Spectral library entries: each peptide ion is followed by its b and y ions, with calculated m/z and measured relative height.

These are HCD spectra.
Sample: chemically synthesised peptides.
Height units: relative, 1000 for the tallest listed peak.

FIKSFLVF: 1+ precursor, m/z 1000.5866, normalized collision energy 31
Ion at 261.160, int. 250 <b2>;
Ion at 389.255, int. 190 <b3>;
Ion at 476.287, int. 1000 <b4>;
Ion at 623.355, int. 300 <b5>;
Ion at 736.439, int. 540 <b6>;
Ion at 740.434, int. 250 <y6>;
Ion at 835.508, int. 400 <b7>

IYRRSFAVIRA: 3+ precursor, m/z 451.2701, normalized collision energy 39
Ion at 217.132, int. 75 <b3²⁺>;
Ion at 246.156, int. 125 <y2>;
Ion at 277.155, int. 125 <b2>;
Ion at 295.182, int. 375 <b4²⁺>;
Ion at 338.698, int. 125 <b5²⁺>;
Ion at 359.240, int. 500 <y3>;
Ion at 412.232, int. 75 <b6²⁺>;
Ion at 447.751, int. 675 <b7²⁺>;
Ion at 458.309, int. 1000 <y4>;
Ion at 460.277, int. 175 <y8²⁺>;
Ion at 497.285, int. 800 <b8²⁺>;
Ion at 529.346, int. 675 <y5>;
Ion at 553.827, int. 275 <b9²⁺>;
Ion at 676.414, int. 275 <y6>;
Ion at 763.446, int. 325 <y7>;
Ion at 993.563, int. 100 <b8>

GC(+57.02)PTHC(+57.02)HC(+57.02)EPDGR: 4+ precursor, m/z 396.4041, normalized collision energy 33
Ion at 175.119, int. 80 <y1>;
Ion at 218.059, int. 190 <b2>;
Ion at 222.614, int. 130 <y4²⁺>;
Ion at 232.140, int. 1000 <y2>;
Ion at 287.135, int. 20 <y5²⁺>;
Ion at 347.167, int. 260 <y3>;
Ion at 389.819, int. 30 <y9³⁺>;
Ion at 416.160, int. 50 <b4>;
Ion at 423.501, int. 30 <y10³⁺>;
Ion at 435.680, int. 60 <y7²⁺>;
Ion at 444.220, int. 730 <y4>;
Ion at 455.852, int. 50 <y11³⁺>;
Ion at 515.695, int. 90 <y8²⁺>;
Ion at 573.263, int. 100 <y5>;
Ion at 584.225, int. 230 <y9²⁺>;
Ion at 634.748, int. 150 <y10²⁺>;
Ion at 733.293, int. 230 <y6>;
Ion at 870.352, int. 160 <y7>;
Ion at 1030.383, int. 120 <y8>

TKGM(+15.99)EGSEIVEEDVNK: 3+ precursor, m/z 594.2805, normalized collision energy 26
Ion at 147.113, int. 40 <y1>;
Ion at 230.150, int. 40 <b2>;
Ion at 261.156, int. 110 <y2>;
Ion at 360.224, int. 60 <y3>;
Ion at 367.172, int. 10 <y6²⁺>;
Ion at 416.706, int. 210 <y7²⁺>;
Ion at 418.676, int. 120 <b8²⁺>;
Ion at 434.207, int. 30 <b4>;
Ion at 473.248, int. 30 <y8²⁺>;
Ion at 475.218, int. 160 <b9²⁺>;
Ion at 524.753, int. 60 <b10²⁺>;
Ion at 563.249, int. 30 <b5>;
Ion at 589.274, int. 30 <b11²⁺>;
Ion at 604.294, int. 370 <y5>;
Ion at 620.271, int. 30 <b6>;
Ion at 707.303, int. 50 <b7>;
Ion at 711.309, int. 20 <b13²⁺>;
Ion at 733.336, int. 1000 <y6>;
Ion at 832.405, int. 710 <y7>;
Ion at 836.345, int. 680 <b8>;
Ion at 945.489, int. 100 <y8>;
Ion at 949.430, int. 610 <b9>;
Ion at 1048.498, int. 70 <b10>

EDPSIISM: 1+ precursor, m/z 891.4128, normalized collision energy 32
Ion at 150.058, int. 71 <y1>;
Ion at 237.090, int. 232 <y2>;
Ion at 245.077, int. 322 <b2>;
Ion at 342.130, int. 125 <b3>;
Ion at 429.162, int. 607 <b4>;
Ion at 542.246, int. 1000 <b5>;
Ion at 647.343, int. 303 <y6>;
Ion at 655.330, int. 750 <b6>;
Ion at 742.362, int. 89 <b7>

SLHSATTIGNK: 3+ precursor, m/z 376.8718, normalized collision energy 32
Ion at 131.081, int. 30 <y2²⁺>;
Ion at 147.113, int. 280 <y1>;
Ion at 201.123, int. 40 <b2>;
Ion at 216.134, int. 50 <y4²⁺>;
Ion at 261.156, int. 190 <y2>;
Ion at 318.177, int. 1000 <y3>;
Ion at 338.182, int. 310 <b3>;
Ion at 396.217, int. 10 <y8²⁺>;
Ion at 425.214, int. 170 <b4>;
Ion at 431.261, int. 430 <y4>;
Ion at 496.251, int. 130 <b5>;
Ion at 521.288, int. 10 <y10²⁺>;
Ion at 532.309, int. 140 <y5>;
Ion at 597.299, int. 80 <b6>;
Ion at 633.357, int. 10 <y6>;
Ion at 698.347, int. 20 <b7>